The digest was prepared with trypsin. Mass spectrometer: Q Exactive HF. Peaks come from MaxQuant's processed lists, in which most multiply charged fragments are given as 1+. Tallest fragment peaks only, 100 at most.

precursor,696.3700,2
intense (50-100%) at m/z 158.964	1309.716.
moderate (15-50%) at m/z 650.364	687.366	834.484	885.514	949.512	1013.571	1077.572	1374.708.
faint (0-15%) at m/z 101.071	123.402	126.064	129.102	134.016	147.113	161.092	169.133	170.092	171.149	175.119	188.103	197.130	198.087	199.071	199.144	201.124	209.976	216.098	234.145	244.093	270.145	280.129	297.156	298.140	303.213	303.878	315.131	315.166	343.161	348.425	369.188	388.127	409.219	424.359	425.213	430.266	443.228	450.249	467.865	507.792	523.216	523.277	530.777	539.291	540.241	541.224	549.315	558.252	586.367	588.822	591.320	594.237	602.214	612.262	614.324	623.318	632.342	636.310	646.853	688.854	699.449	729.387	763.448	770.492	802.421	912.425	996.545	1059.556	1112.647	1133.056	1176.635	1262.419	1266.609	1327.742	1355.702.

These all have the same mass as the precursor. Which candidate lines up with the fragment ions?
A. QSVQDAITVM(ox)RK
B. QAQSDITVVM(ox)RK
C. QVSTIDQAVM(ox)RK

A.

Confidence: almost certain
Fragment ions:
  147.113 y1 +K
  303.213 y2 +R
  450.249 y3 +M(ox)
  549.315 y4 +V
  650.364 y5 +T
  763.448 y6 +I
  834.484 y7 +A
  949.512 y8 +D
  1077.572 y9 +Q
  539.291 y9^2+
  1176.635 y10 +V
  588.822 y10^2+
  632.342 y11^2+ +S
  216.098 b2 +QS
  315.166 b3 +V
  443.228 b4 +Q
  558.252 b5 +D
  623.318 b11^2+
  129.102 y1-H2O
  586.367 y5-CH4SO
  699.449 y6-CH4SO
  770.492 y7-CH4SO
  885.514 y8-CH4SO
  1013.571 y9-CH4SO
  1059.556 y9-H2O
  530.777 y9-NH3^2+
  1112.647 y10-CH4SO
  198.087 b2-H2O
  199.071 b2-NH3
  297.156 b3-H2O
  298.140 b3-NH3
  425.213 b4-H2O
  540.241 b5-H2O
  541.224 b5-NH3
  612.262 b6-NH3
  101.071 a1
  188.103 a2
  687.366 precursor-H2O^2+
  315.131 internal QDA
  343.161 internal VQD